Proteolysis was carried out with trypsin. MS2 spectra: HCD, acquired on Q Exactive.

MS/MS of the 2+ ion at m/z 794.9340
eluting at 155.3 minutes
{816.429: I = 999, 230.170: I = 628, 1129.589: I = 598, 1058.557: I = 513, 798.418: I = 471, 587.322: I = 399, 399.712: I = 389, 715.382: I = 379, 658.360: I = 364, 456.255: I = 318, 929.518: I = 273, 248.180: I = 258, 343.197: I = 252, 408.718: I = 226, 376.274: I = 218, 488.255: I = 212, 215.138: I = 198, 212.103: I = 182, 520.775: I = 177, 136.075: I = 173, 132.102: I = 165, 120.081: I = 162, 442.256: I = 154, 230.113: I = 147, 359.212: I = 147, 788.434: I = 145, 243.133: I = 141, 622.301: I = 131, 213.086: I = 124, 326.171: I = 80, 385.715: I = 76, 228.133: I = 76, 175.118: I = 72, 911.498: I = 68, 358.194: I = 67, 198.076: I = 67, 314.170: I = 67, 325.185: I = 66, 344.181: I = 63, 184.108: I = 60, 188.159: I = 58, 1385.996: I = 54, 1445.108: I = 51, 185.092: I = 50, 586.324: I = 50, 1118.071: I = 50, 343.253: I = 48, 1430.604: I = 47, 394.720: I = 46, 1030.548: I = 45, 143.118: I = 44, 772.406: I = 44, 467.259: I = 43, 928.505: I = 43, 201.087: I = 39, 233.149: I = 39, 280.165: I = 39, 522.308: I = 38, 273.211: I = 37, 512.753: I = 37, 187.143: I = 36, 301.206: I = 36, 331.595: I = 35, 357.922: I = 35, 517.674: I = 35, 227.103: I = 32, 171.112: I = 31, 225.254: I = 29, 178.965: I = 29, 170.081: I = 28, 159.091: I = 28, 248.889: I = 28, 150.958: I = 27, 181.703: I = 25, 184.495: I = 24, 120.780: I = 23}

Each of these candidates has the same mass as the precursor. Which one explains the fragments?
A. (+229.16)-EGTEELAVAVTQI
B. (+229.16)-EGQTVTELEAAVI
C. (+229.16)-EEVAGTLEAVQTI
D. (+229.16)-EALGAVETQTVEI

The answer is C.

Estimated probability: 0.99
Ion assignments: y1 132.102, internal VA-CO 143.118, internal VA 171.112, internal EA 201.087, internal QT-H2O 212.103, y2-H2O 215.138, internal VQ 228.133, internal QT 230.113, intact tag 230.170, y2 233.149, internal LE 243.133, internal LEA 314.170, y3-H2O 343.197, y3-NH3 344.181, b1 359.212, b2 488.255, b3 587.322, b4 658.360, b5 715.382, a6 788.434, b6-H2O 798.418, b6 816.429, b7-H2O 911.498, b7 929.518, b8 1058.557, b9 1129.589